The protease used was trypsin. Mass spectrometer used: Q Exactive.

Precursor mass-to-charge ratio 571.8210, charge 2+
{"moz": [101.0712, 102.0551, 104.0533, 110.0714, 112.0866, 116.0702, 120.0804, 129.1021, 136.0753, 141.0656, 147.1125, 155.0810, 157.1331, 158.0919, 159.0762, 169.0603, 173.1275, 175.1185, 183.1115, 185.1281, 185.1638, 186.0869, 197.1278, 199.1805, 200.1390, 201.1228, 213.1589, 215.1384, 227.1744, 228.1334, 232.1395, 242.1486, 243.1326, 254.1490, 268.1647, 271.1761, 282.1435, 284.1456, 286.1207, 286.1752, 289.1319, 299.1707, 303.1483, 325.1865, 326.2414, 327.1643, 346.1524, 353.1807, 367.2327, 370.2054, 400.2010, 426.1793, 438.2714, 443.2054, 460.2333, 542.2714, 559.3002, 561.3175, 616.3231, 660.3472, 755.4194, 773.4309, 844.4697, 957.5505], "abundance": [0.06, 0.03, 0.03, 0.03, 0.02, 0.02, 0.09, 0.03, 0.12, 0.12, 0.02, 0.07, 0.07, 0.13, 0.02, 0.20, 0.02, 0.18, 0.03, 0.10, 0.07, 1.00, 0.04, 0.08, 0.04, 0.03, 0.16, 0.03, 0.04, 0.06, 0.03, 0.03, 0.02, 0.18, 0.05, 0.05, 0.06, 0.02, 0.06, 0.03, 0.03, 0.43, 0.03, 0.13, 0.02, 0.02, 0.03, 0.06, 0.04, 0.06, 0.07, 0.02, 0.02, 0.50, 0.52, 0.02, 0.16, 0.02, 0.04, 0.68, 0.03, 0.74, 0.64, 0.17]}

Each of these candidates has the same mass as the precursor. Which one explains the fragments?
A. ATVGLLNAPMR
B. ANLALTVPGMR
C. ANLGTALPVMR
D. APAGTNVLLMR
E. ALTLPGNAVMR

Answer: B

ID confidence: 0.99
Matched peaks: [(175.1185, "y_1 +R"), (460.2333, "y_4 +PGM"), (559.3002, "y_5 +V"), (660.3472, "y_6 +T"), (773.4309, "y_7 +L"), (844.4697, "y_8 +A"), (957.5505, "y_9 +L"), (186.0869, "b_2 +AN"), (299.1707, "b_3 +L"), (370.2054, "b_4 +A"), (289.1319, "y_2-NH3"), (346.1524, "y_3-NH3"), (443.2054, "y_4-NH3"), (542.2714, "y_5-NH3"), (755.4194, "y_7-H2O"), (169.0603, "b_2-NH3"), (282.1435, "b_3-NH3"), (353.1807, "b_4-NH3"), (158.0919, "a_2"), (271.1761, "a_3"), (155.0810, "int. PG"), (157.1331, "int. LA-CO"), (173.1275, "int. TV-CO"), (183.1115, "int. TV-H2O"), (185.1281, "int. LA"), (197.1278, "int. VP"), (200.1390, "int. NL-CO"), (201.1228, "int. TV"), (215.1384, "int. LT"), (228.1334, "int. NL"), (254.1490, "int. VPG"), (268.1647, "int. ALT-H2O"), (286.1207, "int. PGM"), (286.1752, "int. ALT"), (104.0533, "imm(M)"), (112.0866, "imm(R-NH3)")]